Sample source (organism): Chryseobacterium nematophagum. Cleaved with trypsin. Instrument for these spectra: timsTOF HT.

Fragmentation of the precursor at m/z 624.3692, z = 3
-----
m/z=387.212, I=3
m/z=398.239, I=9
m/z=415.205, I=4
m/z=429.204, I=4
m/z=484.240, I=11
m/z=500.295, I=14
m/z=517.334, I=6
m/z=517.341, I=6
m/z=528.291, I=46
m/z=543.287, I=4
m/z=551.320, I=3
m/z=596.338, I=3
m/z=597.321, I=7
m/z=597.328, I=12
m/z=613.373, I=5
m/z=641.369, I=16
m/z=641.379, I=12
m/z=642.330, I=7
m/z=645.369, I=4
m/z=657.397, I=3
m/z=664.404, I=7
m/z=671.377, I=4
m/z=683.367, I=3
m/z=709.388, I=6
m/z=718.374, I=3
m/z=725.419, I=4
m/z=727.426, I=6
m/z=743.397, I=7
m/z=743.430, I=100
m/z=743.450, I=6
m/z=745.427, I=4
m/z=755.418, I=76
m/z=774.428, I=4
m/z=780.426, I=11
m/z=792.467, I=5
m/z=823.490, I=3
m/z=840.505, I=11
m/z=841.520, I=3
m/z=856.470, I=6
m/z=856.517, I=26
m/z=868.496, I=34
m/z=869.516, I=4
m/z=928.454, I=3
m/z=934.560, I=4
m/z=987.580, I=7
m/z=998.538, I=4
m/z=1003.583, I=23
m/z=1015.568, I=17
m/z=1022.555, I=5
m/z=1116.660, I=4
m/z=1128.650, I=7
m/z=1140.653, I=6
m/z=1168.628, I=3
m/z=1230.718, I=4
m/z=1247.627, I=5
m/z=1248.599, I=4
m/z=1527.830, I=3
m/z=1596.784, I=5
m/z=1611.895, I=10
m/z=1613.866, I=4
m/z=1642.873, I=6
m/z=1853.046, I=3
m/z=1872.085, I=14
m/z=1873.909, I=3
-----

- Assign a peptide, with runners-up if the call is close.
  SRGNIINIFLPEKELK [confident]

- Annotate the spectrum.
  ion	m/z
a4	387.212
internal GNII	398.239
b4	415.205
internal PEKE	484.240
a5	500.295
y4	517.334
b5	528.291
internal PEKEL	597.328
b6	641.369
y6-H2O	725.419
a7	727.426
y6	743.430
b7	755.418
a8	840.505
y7	856.517
b8	868.496
a9	987.580
b9-NH3	998.538
y8	1003.583
b9	1015.568
y9	1116.660
b10	1128.650
y10	1230.718
b14	1611.895

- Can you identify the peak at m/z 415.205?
  The signal at m/z 415.205 is annotated b4: the first 4 residues (SRGN), charge 1+.

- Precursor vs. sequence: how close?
  m/z calculated: 624.3632. Resulting error: +9.7 ppm.

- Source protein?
  Tryptophan--tRNA ligase (trpS, A0A3M7TCQ5), residues 196 to 211.

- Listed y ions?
  y4, y6, y7, y8, y9 and y10.